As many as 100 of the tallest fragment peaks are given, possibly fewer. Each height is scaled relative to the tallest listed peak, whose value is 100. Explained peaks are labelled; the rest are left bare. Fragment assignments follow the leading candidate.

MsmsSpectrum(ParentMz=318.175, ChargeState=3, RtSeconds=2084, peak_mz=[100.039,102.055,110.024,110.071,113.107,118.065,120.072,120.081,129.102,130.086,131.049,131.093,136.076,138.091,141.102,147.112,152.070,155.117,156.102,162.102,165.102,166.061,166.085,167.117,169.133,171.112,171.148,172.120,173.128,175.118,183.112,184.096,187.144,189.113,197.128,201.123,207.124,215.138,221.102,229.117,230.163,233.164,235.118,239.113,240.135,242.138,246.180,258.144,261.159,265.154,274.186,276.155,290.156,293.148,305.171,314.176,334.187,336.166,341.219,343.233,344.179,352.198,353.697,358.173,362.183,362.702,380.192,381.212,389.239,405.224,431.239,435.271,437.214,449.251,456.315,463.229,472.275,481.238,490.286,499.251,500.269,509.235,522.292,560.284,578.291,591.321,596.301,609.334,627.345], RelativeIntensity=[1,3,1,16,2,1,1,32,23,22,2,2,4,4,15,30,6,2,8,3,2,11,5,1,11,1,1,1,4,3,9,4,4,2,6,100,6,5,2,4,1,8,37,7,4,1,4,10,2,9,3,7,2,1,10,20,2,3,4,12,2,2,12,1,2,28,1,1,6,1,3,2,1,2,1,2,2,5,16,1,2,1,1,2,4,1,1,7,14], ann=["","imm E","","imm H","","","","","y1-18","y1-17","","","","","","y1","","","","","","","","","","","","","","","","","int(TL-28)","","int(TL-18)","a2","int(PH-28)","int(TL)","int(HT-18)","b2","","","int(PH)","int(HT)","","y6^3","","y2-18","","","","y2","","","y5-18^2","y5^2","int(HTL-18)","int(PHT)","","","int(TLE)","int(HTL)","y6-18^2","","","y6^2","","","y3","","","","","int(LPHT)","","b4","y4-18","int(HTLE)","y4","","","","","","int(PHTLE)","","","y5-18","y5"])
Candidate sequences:
#1 DLPHTLEK [firm, 99%]
Modifications: none
Backbone bonds with an ion: 6 of 7
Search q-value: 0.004
Measured neutral mass: 951.503 Da

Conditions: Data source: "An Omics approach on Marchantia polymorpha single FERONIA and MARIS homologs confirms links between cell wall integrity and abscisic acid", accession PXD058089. The biological source of the sample is Marchantia polymorpha. Experimental condition: run type: fraction series; material: thallus with rhizoids; pooled conditions: Tak-1, Tak-2, Mpfer-1, Mpmri-1; extract: strong cation exchange fractionation; fraction: SCX fraction 7. Enzyme: trypsin. The instrument in this experiment was Q Exactive Plus; ions were fragmented by HCD.